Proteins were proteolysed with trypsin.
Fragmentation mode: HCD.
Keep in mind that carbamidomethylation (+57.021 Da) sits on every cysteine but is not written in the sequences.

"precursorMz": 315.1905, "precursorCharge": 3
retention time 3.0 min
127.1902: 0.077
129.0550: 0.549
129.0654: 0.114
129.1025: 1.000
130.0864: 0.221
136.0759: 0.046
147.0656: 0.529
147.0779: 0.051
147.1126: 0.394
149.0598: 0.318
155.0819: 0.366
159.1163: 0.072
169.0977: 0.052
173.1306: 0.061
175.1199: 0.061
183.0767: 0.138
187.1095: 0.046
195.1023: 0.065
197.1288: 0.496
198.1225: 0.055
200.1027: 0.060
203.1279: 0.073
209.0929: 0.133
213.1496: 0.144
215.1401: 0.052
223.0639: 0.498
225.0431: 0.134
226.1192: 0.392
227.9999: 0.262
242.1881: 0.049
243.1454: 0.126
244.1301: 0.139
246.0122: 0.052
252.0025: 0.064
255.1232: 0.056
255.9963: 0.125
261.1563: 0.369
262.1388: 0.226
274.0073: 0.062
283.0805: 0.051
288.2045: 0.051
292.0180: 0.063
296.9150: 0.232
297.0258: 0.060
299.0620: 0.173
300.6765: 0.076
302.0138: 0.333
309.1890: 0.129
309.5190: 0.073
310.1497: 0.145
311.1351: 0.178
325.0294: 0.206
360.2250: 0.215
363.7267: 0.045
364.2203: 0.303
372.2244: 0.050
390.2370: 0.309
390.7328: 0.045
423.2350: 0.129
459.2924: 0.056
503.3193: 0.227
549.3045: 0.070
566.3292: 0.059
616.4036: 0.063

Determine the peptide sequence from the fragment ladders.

The neutral mass of the precursor (m/z 315.1905, 3+) is 942.550 Da.

y fragments, read from the C-terminus, starting with one water and one proton (19.018):
y1 147.1126: +128.0948 = K
y2 262.1388: +115.0262 = D
y3 390.2370: +128.0982 = K
y4 503.3193: +113.0823 = L/I
y5 616.4036: +113.0843 = L/I
Last y -> MH+ (whole peptide): 327.15 = a stretch that the mass alone does not identify

Result: {327.15}LLKDK, incomplete where a mass is shown. L stands for leucine or isoleucine, which have the same mass.

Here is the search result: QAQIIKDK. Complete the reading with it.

327.15 = QAQ (calculated 327.154)
The whole peptide comes to 942.550 Da, against 942.550 measured.

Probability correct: 99%
Fragment assignments: 129.1025 = y1-18 | 130.0864 = y1-17 | 147.1126 = y1 | 183.0767 = b2-17 | 187.1095 = y3-17(2+) | 200.1027 = b2 | 244.1301 = y2-18 | 262.1388 = y2 | 309.1890 = p-18(3+) | 309.5190 = p-17(3+) | 310.1497 = b3-18 | 311.1351 = b3-17 | 363.7267 = y6-18(2+) | 364.2203 = y6-17(2+) | 372.2244 = y3-18 | 390.2370 = y3 | 423.2350 = b4-18 | 503.3193 = y4 | 616.4036 = y5